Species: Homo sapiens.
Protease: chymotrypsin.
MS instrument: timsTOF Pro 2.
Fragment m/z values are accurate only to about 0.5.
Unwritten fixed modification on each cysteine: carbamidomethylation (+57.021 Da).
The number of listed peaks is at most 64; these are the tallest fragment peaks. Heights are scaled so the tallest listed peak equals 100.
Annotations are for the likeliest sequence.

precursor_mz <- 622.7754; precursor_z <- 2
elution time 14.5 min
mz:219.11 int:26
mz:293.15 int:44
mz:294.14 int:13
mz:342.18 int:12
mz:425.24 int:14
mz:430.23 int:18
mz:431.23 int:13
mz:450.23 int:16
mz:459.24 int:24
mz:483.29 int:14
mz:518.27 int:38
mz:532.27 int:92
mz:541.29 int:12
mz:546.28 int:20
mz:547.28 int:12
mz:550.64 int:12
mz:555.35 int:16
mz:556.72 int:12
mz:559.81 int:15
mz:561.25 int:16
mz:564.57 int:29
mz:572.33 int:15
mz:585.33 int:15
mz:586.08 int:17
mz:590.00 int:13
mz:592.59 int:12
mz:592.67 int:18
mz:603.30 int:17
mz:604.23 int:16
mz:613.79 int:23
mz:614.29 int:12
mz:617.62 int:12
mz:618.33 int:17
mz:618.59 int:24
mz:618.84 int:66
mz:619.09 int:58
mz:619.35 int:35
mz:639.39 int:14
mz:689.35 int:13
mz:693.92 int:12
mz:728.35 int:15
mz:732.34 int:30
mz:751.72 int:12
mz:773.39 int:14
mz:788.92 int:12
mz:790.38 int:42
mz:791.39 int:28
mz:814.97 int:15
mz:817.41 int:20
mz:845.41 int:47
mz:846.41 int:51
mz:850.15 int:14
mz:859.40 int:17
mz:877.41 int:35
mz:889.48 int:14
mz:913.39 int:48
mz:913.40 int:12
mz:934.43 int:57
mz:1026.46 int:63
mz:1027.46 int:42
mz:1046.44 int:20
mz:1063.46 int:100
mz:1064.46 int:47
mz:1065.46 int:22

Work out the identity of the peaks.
{"y8+": 913.39, "y9+": 1026.46, "b2+": 219.11, "b6+": 689.35, "b7+": 790.38, "b8+": 877.41, "b9+": 934.43, "b10+": 1063.46, "b10++": 532.27, "y2-H2O+": 293.15, "b7-NH3+": 773.39, "b8-H2O+": 859.40, "b10-NH3+": 1046.44, "a5+": 546.28, "prec-H2O++": 613.79, "b7+ M+1": 791.39, "y9+ M+1": 1027.46, "b10+ M+1": 1064.46}

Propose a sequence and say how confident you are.
1) SMIKNDTSGEY - 99%

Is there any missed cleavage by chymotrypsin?
None.

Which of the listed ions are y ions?
y8 and y9.